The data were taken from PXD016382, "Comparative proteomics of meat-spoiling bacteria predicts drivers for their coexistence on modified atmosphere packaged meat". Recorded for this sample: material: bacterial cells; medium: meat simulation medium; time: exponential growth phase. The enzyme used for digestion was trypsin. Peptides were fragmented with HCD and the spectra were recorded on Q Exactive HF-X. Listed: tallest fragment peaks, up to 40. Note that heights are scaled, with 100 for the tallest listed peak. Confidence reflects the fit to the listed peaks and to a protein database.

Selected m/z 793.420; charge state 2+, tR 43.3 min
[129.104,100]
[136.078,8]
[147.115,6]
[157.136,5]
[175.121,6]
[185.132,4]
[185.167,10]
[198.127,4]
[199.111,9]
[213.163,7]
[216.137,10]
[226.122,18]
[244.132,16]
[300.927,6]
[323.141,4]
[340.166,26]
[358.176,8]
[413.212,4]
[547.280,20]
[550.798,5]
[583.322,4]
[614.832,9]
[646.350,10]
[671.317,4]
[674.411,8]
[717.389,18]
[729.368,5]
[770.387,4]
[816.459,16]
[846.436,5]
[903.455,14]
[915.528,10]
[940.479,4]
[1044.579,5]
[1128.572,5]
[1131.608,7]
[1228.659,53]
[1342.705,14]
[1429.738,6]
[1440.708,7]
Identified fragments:
147.115 y1+
547.280 y5+
646.350 y6+
717.389 y7+
816.459 y8+
915.528 y9+
1044.579 y10+
1131.608 y11+
1228.659 y12+
614.832 y12++
1342.705 y13+
1429.738 y14+
244.132 b2+
358.176 b3+
940.479 b9+
226.122 b2-H2O+
340.166 b3-H2O+
129.104 a1+
216.137 a2+
413.212 internal PSEV
Likeliest peptide: [Carbamidomethyl]-VSNPSEVVAVGDEVK, medium
Neutral mass: 1584.825 Da